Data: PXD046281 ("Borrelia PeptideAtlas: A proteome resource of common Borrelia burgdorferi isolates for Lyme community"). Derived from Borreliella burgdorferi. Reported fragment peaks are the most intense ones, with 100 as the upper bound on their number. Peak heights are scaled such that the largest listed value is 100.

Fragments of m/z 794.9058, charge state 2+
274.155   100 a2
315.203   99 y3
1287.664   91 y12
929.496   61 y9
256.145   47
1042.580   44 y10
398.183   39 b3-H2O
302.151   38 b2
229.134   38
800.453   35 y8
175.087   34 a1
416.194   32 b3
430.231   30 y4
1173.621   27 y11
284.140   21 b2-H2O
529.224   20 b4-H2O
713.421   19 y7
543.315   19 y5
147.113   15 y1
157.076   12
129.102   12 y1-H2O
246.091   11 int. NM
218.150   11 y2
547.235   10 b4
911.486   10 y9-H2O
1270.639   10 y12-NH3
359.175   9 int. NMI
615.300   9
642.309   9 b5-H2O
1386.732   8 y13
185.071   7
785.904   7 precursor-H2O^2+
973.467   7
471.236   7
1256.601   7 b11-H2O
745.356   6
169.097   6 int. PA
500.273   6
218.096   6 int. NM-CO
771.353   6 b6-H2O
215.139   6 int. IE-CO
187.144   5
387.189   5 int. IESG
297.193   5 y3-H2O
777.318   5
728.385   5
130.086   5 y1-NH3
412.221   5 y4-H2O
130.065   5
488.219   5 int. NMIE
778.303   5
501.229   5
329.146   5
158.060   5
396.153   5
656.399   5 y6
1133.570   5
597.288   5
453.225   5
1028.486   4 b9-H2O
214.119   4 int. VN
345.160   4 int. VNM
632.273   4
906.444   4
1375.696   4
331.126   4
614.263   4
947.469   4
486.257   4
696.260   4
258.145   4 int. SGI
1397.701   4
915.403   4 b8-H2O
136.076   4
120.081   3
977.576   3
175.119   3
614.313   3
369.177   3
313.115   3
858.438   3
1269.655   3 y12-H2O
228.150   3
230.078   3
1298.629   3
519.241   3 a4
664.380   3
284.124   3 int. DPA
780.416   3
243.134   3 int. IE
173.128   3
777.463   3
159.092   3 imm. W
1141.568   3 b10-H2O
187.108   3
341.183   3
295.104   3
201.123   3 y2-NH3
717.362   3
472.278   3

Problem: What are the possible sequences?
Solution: W[Oxidation]VNMIESGIIDPAK
Certainty: 99%

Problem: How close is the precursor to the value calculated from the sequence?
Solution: The calculated m/z comes out at 794.9056, for an error of +0.2 ppm.

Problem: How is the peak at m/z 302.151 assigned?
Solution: It is b2 at m/z 302.151: the first 2 residues (WV), charge 1+.

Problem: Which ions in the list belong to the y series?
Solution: y1, y2, y3, y4, y5, y6, y7, y8, y9, y10, y11, y12 and y13.